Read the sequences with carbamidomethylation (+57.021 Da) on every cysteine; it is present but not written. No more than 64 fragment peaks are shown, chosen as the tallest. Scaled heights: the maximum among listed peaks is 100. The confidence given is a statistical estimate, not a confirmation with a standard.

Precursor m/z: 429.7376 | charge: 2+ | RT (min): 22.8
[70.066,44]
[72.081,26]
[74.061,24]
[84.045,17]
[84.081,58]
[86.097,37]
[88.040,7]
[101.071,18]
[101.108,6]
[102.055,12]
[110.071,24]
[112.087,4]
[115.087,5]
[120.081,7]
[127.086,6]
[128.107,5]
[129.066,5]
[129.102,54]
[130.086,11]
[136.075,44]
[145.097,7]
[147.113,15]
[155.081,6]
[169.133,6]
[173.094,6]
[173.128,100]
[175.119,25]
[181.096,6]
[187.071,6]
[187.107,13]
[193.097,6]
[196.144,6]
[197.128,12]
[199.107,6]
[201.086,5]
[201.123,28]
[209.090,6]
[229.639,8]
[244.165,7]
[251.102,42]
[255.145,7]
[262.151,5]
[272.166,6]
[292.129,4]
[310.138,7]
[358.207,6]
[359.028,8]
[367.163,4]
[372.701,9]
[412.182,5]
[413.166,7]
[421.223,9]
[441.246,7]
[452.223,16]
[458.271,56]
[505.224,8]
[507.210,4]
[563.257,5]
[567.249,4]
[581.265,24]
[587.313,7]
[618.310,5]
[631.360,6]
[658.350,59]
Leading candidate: TVAEPVSR
Probability: 99%
Calculated monoisotopic mass: 857.4607 Da | Matched intensity: 48% | Protein match: Huntingtin (Htt, P42859) | Taxon: Mus musculus | Observed mass: 857.461 Da | Residues whose order the peaks leave open: T1-V2, P5-V6
Peak annotations:
imm(P)	70.066
imm(V)	72.081
a1	74.061
imm(E-H2O)	84.045
imm(E)	102.055
imm(R-NH3)	112.087
int. PV-CO	169.133
int. AE-CO	173.094
a2	173.128
y1	175.119
int. VS	187.107
int. PV	197.128
int. AE	201.086
b2	201.123
y4++	229.639
a3	244.165
y2	262.151
prec-NH3++	421.223
y4-NH3	441.246
y4	458.271
y5	587.313
y6	658.350

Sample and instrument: In terms of species, the sample is from Mus musculus. Recorded for this sample: material: whole brain; genotype: wild type (Grb2 fl/fl control). Protease for the digest: trypsin. Mass spectrometer Q Exactive Plus, fragmentation HCD.